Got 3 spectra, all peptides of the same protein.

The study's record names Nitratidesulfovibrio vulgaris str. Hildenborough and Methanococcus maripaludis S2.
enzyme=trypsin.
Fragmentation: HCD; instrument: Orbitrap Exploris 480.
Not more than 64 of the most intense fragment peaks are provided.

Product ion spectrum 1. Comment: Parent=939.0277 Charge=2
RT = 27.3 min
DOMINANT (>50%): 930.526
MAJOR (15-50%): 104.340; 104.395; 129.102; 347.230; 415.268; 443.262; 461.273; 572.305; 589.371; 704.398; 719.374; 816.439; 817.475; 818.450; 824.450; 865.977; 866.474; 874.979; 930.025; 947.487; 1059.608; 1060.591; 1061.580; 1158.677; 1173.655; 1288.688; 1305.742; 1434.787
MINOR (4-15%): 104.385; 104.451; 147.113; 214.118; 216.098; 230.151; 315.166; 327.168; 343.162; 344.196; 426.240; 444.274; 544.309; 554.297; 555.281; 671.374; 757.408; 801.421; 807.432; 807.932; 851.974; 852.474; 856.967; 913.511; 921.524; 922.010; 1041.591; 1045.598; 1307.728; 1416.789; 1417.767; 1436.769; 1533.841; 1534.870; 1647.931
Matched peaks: y1 +K = 147.113, y3 +TV = 347.230, y4 +N = 461.273, y5 +K = 589.371, y6 +D = 704.398, y7 +I = 817.475, y9 +EL = 1059.608, y10 +V = 1158.677, y11 +F = 1305.742, y12 +E = 1434.787, y14 2+ +NV = 824.450, y15 2+ +T = 874.979, b2 +KT = 230.151, b3 +N = 344.196, b4 +V = 443.262, b5 +E = 572.305, b6 +F = 719.374, b7 +V = 818.450, b8 +E = 947.487, b10 +LI = 1173.655, b11 +D = 1288.688, b12 +K = 1416.789, b14 2+ +NT = 816.439, b15 2+ +V = 865.977, y1-H2O = 129.102, y9-H2O = 1041.591, y12-NH3 = 1417.767, y15-NH3 2+ = 866.474, b3-NH3 = 327.168, b4-NH3 = 426.240, b5-H2O = 554.297, b5-NH3 = 555.281, b7-NH3 = 801.421, b13-NH3 2+ = 757.408, b14-H2O 2+ = 807.432, b14-NH3 2+ = 807.932, b15-H2O 2+ = 856.967, a4 = 415.268, a5 = 544.309, p-H2O 2+ = 930.025, internal NV = 214.118, internal TN = 216.098, internal TNV = 315.166, internal NVE = 343.162
Top candidate: KTNVEFVELIDKNTVK [confident]

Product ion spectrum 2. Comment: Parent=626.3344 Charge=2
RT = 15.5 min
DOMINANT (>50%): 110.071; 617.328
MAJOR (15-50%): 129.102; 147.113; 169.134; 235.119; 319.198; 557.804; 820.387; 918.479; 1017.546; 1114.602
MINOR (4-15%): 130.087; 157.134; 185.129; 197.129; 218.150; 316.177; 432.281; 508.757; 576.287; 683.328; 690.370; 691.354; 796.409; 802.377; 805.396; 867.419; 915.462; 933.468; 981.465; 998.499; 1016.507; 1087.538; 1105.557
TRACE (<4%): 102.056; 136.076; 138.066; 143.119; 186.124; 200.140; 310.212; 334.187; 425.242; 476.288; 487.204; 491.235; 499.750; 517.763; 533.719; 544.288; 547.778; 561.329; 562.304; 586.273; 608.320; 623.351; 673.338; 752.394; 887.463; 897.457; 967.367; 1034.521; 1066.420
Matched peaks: y1 +K = 147.113, y2 +A = 218.150, y3 +T = 319.198, y4 +I = 432.281, y5 +E = 561.329, y6 +E = 690.370, y7 +D = 805.396, y8 +I = 918.479, y9 +V = 1017.546, y10 +P = 1114.602, y10 2+ = 557.804, b2 +HP = 235.119, b3 +V = 334.187, b5 +ID = 562.304, b7 +EE = 820.387, b8 +I = 933.468, b9 +T = 1034.521, b9 2+ = 517.763, b10 +A = 1105.557, y1-H2O = 129.102, y1-NH3 = 130.087, y2-H2O = 200.140, b3-H2O = 316.177, b5-H2O = 544.288, b6-H2O = 673.338, b7-H2O = 802.377, b8-H2O = 915.462, b9-H2O = 1016.507, b9-H2O 2+ = 508.757, b10-H2O = 1087.538, p-H2O 2+ = 617.328, internal PV-CO = 169.134, internal PV = 197.129, internal PVI = 310.212, internal PVID = 425.242, internal IDEE = 487.204, internal PVIDEE = 683.328, immonium E = 102.056, immonium H = 110.071
Top candidate: HPVIDEEITAK [confident]
Likely also present: VGINDEFGKSGK, 2+, precursor 625.83. Ions: y6 = 623.351, y7 = 752.394, y8 = 867.419, y9 = 981.465

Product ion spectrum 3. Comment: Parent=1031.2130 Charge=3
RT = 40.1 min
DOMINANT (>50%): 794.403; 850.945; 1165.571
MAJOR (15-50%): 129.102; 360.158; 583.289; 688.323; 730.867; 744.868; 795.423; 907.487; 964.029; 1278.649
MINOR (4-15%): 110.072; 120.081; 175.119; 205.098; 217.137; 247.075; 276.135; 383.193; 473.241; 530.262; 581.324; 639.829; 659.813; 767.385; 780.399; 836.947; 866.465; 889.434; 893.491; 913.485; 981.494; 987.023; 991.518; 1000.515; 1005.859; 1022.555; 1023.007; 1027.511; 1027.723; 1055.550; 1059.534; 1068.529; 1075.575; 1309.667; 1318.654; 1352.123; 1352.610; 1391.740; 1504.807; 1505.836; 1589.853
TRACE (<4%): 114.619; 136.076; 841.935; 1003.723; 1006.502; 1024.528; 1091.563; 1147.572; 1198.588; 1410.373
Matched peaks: y1 +R = 175.119, y4 +FKM = 581.324, y6 +AD = 767.385, y7 +V = 866.465, y8 +D = 981.494, y9 +S = 1068.529, y10 +P = 1165.571, y10 2+ = 583.289, y11 +L = 1278.649, y11 2+ = 639.829, y12 +I = 1391.740, y13 +L = 1504.807, b7 = 889.434, b9 +GI = 1059.534, b12 2+ +GSD = 659.813, b13 2+ +G = 688.323, b14 2+ +L = 744.868, b15 2+ +V = 794.403, b16 2+ +L = 850.945, b17 2+ +I = 907.487, b18 2+ +L = 964.029, y10-H2O = 1147.572, b16-H2O 2+ = 841.935, internal FG = 205.098, immonium H = 110.072, immonium F = 120.081
Top candidate: FVSDRHFGIGSDGLVLILPSDVADFKMR [confident]

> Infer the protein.
Diaminopimelate epimerase (dapF, Q6LYS1, Methanococcus maripaludis).

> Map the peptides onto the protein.
FVSDRHFGIGSDGLVLILPSDVADFKMR (32-59), HPVIDEEITAK (137-147), KTNVEFVELIDKNTVK (191-206).

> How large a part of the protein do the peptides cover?
55 of 277 amino acid residues (20%).